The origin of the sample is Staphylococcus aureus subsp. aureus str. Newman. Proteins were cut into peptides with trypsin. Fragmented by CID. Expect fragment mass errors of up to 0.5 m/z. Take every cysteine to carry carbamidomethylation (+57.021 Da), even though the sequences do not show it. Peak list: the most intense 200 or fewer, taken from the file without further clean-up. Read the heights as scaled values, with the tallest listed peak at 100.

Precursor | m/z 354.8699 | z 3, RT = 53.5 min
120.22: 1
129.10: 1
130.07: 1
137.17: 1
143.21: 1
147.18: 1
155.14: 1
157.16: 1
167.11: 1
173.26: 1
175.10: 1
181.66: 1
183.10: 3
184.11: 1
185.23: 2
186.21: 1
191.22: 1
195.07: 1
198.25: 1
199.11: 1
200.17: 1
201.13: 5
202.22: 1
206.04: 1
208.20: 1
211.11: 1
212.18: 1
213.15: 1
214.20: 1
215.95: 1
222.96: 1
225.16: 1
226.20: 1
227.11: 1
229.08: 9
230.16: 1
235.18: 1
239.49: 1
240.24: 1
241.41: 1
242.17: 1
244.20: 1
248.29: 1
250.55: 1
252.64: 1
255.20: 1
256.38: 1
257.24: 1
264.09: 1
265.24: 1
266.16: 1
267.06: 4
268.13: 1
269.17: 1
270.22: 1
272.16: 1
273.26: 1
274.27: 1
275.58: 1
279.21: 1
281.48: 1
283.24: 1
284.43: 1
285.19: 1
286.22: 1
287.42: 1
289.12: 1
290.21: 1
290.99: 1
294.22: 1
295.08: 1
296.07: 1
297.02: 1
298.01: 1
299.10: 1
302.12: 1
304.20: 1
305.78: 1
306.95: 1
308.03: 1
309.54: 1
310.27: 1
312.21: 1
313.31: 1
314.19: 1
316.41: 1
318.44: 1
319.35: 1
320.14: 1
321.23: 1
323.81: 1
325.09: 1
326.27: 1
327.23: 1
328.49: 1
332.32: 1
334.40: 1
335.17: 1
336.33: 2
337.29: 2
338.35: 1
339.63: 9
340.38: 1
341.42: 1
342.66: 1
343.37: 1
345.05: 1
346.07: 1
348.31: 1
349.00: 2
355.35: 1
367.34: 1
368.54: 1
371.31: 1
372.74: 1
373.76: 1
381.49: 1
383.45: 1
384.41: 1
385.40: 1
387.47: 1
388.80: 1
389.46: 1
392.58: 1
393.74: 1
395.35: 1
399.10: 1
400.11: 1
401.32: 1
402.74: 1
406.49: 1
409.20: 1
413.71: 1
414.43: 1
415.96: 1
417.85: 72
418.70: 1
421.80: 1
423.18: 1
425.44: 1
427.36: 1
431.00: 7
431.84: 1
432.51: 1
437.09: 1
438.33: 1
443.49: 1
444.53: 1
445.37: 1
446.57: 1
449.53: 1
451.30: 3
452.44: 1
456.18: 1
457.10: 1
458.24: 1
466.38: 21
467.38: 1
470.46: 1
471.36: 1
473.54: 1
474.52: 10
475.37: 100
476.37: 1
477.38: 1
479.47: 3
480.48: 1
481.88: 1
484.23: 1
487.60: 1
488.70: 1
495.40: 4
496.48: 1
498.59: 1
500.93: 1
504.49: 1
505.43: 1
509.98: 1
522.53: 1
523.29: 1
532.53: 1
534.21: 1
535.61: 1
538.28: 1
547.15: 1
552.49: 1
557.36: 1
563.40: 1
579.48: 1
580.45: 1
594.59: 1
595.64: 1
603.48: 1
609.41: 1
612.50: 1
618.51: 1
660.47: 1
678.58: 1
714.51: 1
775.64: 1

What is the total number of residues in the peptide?
9 residues.

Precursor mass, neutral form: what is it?
Computed: 1061.588 Da. Method: (m/z − 1.00728) × 3.

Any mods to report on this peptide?
None.

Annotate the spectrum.
ion	m/z
a2	201.13
b2	229.08
y5²⁺	339.63
prec-H2O³⁺	349.00
y7²⁺	417.85
y3	451.30
y3 isotope	452.44
y8-H2O²⁺ or b5-H2O	466.38
y8²⁺	475.37

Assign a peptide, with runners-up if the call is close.
IDGVVKFER
Assignment confidence: high, 99%

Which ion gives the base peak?
At m/z 475.37 the ion is y8²⁺, which denotes the last 8 residues (DGVVKFER), charge 2+.

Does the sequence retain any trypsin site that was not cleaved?
1 (after K6).

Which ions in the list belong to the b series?
b2.

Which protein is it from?
Large ribosomal subunit protein bL27 (rpmA, A6QHI7), residues 71 to 79.